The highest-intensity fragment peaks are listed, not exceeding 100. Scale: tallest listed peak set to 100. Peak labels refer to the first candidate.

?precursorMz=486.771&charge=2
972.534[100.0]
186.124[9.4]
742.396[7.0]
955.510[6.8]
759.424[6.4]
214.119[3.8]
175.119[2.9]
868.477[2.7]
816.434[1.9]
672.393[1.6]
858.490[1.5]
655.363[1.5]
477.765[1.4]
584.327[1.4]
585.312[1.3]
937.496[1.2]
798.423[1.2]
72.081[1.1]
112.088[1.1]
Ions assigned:
- 175.119: y1 +R
- 672.393: y6
- 759.424: y7 +S
- 858.490: y8 +V
- 214.119: b2 +NV
- 798.423: b8
- 584.327: y5-17
- 655.363: y6-17
- 742.396: y7-17
- 186.124: a2
- 477.765: parent-18^2
- 972.534: parent
- 72.081: V immonium
- 112.088: R-17 immonium
Candidates, best first:
* NVSAAAQRR 0.99
Mods: none; Elemental formula: C38H69N17O13; Explained intensity: 91%; Bond coverage: 4 of 8; Organism: Homo sapiens

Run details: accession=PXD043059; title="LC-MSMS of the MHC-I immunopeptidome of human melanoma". The sample was sourced from Homo sapiens. Sample details: extract: MHC class I immunoprecipitated peptides. Digestion enzyme: none used. Which instrument? orbitrap.